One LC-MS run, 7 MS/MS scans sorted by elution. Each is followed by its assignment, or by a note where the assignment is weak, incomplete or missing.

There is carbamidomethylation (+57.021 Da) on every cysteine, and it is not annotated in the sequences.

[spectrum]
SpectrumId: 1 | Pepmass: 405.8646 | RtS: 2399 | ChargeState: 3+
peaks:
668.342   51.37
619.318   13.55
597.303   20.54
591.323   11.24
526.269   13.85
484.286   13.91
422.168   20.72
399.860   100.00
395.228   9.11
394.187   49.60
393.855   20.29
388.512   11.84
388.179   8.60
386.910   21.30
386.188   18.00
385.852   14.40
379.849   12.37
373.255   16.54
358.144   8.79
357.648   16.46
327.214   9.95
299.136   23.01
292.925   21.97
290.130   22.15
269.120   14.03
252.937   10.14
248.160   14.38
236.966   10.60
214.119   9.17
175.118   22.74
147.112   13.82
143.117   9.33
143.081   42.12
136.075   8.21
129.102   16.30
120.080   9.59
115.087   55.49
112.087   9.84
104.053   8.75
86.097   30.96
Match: GIRYEGEVVR plus a calcium ion in place of two protons (+37.947 Da), site not determined
Chance of being right: 0.30
Lower-ranked matches: nothing close
Fragment ions:
- 175.12: y1
- 373.26: y3
- 299.14: y5(2+)
- 327.21: b3
- 619.32: b5
- 422.17: b7(2+)
- 290.13: y5-H2O(2+)
- 143.12: a2
- 591.32: a5
- 399.86: precursor-H2O(3+)
- 86.10: Imm-L/I
- 112.09: Imm-R-NH3
- 136.08: Imm-Y

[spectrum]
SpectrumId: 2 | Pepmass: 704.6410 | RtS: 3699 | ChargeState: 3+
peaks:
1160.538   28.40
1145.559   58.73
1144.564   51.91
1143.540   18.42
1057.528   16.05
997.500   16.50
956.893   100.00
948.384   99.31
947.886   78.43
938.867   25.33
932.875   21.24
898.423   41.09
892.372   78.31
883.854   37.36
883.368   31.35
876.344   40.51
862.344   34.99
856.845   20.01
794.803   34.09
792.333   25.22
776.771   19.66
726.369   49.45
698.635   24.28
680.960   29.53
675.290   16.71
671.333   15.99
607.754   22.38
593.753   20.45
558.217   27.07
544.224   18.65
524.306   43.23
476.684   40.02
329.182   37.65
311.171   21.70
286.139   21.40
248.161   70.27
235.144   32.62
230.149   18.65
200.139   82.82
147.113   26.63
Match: AKEAEAAGADYVGDSDYITK plus a calcium ion in place of two protons (+37.947 Da), site not determined
Chance of being right: 0.90
Lower-ranked matches: nothing close
From protein: Large ribosomal subunit protein uL1 (rplA, A0ABM5M3P5)
Protein's organism: Bacillus atrophaeus
Fragment ions:
- 147.11: y1
- 248.16: y2
- 524.31: y4
- 726.37: y6
- 898.42: y8
- 997.50: y9
- 1160.54: y10
- 792.33: y15(2+)
- 856.85: y16(2+)
- 892.37: y17(2+)
- 956.89: y18(2+)
- 680.96: y19(3+)
- 200.14: b2
- 329.18: b3
- 671.33: b7
- 476.68: b10(2+)
- 558.22: b11(2+)
- 607.75: b12(2+)
- 794.80: b16(2+)
- 876.34: b17(2+)
- 932.88: b18(2+)
- 230.15: y2-H2O
- 1143.54: y10-NH3
- 883.37: y17-H2O(2+)
- 883.85: y17-NH3(2+)
- 947.89: y18-H2O(2+)
- 948.38: y18-NH3(2+)
- 311.17: b3-H2O
- 698.64: precursor-H2O(3+)

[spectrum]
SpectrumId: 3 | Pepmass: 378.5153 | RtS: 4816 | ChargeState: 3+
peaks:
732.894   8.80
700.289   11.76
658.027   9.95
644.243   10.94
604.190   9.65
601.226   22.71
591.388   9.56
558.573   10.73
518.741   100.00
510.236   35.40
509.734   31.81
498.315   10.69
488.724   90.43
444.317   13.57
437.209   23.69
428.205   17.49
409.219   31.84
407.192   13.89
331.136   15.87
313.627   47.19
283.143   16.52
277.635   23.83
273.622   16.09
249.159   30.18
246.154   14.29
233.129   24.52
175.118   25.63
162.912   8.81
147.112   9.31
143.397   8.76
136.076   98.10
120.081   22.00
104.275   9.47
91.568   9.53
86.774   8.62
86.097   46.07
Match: PYIVDVYAR with a calcium ion in place of two protons (+37.947 Da) (unlocalised)
Chance of being right: 0.90
Lower-ranked matches: nothing close
From protein: Enolase (eno, A0ABN3ZFQ3)
Protein's organism: Bacillus atrophaeus
Fragment ions:
- 175.12: y1
- 246.15: y2
- 409.22: y3
- 331.14: y5(2+)
- 437.21: y7(2+)
- 518.74: y8(2+)
- 428.21: y7-H2O(2+)
- 509.73: y8-H2O(2+)
- 233.13: a2
- 86.10: Imm-L/I
- 136.08: Imm-Y
- 510.24: y8-H2O(2+) 13C

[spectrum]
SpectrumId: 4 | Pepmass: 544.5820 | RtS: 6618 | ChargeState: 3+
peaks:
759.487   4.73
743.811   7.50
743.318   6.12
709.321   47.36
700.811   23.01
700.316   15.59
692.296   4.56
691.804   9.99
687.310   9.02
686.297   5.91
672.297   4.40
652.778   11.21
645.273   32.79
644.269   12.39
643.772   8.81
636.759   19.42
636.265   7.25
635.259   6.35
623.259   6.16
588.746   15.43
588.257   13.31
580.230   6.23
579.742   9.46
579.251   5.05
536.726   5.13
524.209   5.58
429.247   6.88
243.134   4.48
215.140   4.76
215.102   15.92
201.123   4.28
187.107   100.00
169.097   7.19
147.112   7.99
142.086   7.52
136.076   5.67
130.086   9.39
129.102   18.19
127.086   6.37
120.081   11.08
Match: DVIEYALTEMPANK plus a calcium ion in place of two protons (+37.947 Da), site not determined
Chance of being right: 0.40
Lower-ranked matches: nothing close
Fragment ions:
- 147.11: y1
- 429.25: y4
- 588.26: y10(2+)
- 652.78: y11(2+)
- 709.32: y12(2+)
- 215.10: b2
- 129.10: y1-H2O
- 130.09: y1-NH3
- 579.25: y10-H2O(2+)
- 579.74: y10-NH3(2+)
- 643.77: y11-H2O(2+)
- 644.27: y11-NH3(2+)
- 700.32: y12-H2O(2+)
- 700.81: y12-NH3(2+)
- 187.11: a2
- 169.10: internal PA
- 215.14: internal LT
- 243.13: internal IE
- 136.08: Imm-Y

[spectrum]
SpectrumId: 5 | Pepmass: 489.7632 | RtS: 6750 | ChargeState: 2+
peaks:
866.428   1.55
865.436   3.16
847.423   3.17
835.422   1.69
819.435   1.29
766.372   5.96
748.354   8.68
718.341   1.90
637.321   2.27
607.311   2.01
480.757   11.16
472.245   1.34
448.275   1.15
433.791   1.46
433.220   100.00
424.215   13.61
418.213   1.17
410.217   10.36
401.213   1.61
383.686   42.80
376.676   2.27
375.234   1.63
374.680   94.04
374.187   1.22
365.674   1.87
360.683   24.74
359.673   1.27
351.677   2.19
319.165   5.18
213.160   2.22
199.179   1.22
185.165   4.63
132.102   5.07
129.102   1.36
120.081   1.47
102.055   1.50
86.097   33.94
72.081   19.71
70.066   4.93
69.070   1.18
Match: IVSLAPEVI and a calcium ion in place of two protons (+37.947 Da), position not fixed by the fragments
Chance of being right: 0.60
Lower-ranked matches: nothing close
Fragment ions:
- 132.10: y1
- 766.37: y7
- 865.44: y8
- 213.16: b2
- 748.35: b7
- 847.42: b8
- 185.17: a2
- 480.76: precursor-H2O(2+)
- 70.07: Imm-P
- 72.08: Imm-V
- 86.10: Imm-L/I

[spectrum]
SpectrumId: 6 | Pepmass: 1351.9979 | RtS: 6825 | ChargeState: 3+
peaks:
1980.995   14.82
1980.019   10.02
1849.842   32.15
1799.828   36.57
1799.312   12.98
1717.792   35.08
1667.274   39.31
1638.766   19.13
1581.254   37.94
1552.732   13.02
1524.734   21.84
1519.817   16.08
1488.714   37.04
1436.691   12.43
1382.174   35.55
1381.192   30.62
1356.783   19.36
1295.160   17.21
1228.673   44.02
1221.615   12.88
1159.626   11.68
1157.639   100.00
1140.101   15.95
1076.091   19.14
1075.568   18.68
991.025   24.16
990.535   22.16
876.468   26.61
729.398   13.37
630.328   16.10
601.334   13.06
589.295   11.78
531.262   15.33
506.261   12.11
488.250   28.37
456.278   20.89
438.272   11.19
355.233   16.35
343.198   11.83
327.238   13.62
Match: AVAITYTGDGGASQGDFYEGINFAGAYKAPAIFVVQNNR isolated at M+1
Chance of being right: 0.99
Lower-ranked matches: nothing close
PTMs: none
Monoisotopic mass: 4051.9704 Da
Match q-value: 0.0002
From protein: Pyruvate dehydrogenase E1 component subunit alpha (BATR1942_05060, A0ABN3Z841)
Protein's organism: Bacillus atrophaeus
Fragment ions:
- 531.26: y4
- 630.33: y5
- 729.40: y6
- 876.47: y7
- 1157.64: y10
- 1228.67: y11
- 1356.78: y12
- 1519.82: y13
- 1980.02: y18
- 990.54: y18(2+)
- 1075.57: y20(2+)
- 1140.10: y21(2+)
- 1221.62: y22(2+)
- 1295.16: y23(2+)
- 1381.19: y25(2+)
- 1488.71: y27(2+)
- 1552.73: y29(2+)
- 1581.25: y30(2+)
- 1638.77: y31(2+)
- 1667.27: y32(2+)
- 1717.79: y33(2+)
- 1799.31: y34(2+)
- 1849.84: y35(2+)
- 355.23: b4
- 456.28: b5
- 1436.69: y26-NH3(2+)
- 438.27: b5-H2O
- 601.33: b6-H2O
- 327.24: a4
- 1799.83: y34(2+) 13C

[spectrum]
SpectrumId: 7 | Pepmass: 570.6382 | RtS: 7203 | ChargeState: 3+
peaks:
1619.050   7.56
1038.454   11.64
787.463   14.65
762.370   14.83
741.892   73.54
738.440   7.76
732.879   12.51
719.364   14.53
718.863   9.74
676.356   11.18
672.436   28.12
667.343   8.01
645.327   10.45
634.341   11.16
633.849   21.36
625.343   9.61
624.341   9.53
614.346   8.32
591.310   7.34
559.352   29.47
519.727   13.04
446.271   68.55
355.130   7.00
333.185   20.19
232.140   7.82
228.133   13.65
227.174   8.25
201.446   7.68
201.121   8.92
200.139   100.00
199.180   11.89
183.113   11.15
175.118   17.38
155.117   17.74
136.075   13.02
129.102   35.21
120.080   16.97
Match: NITDTATALDLILTGR, carrying a sodium ion in place of a proton (+21.982 Da) at an undetermined site
Chance of being right: 0.90
Lower-ranked matches: nothing close
From protein: Enoyl-CoA hydratase (BATR1942_02825, A0ABN3ZBH4)
Protein's organism: Bacillus atrophaeus
Fragment ions:
- 175.12: y1
- 232.14: y2
- 333.19: y3
- 446.27: y4
- 559.35: y5
- 672.44: y6
- 633.85: y12(2+)
- 741.89: y14(2+)
- 228.13: b2
- 1038.45: b10
- 625.34: y12-NH3(2+)
- 732.88: y14-H2O(2+)
- 200.14: a2
- 199.18: internal LI-CO
- 227.17: internal LI

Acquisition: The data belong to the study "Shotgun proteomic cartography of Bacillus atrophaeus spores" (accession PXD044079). The sample material stems from Bacillus atrophaeus ATCC 9372. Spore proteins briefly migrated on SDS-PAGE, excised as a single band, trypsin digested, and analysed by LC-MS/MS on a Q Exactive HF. Recorded for this sample: strain: ATCC 9372; material: spores; extract: SDS-PAGE single band, trypsin digest. Proteolysis was carried out with trypsin. For these measurements the instrument was Q Exactive HF.